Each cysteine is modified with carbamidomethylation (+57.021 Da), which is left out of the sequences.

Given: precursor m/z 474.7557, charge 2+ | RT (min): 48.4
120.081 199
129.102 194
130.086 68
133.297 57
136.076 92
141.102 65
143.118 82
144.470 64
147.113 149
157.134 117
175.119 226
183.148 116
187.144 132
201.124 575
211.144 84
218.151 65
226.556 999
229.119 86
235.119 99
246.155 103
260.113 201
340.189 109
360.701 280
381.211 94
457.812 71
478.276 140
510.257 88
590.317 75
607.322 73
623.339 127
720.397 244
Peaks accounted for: y1 147.113 | y2 218.151 | y3 381.211 | y4 510.257 | y5 623.339 | y6 720.397 | y6++ 360.701 | b2 229.119 | y1-H2O 129.102 | y1-NH3 130.086 | a2 201.124 | internal-PLE 340.189 | imm Y 136.076
Candidate peptides:
1. DIPLEYAK (prob. 99%)
Elemental formula: C44H69N9O14 | Calculated mass: 947.4964 Da | Explained intensity: 43% | Precursor neutral mass: 947.497 Da

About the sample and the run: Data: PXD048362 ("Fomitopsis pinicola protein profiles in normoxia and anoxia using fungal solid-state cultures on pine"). Derived from Fomitopsis pinicola. Proteolysis: trypsin. MS/MS acquired on Orbitrap Exploris 480.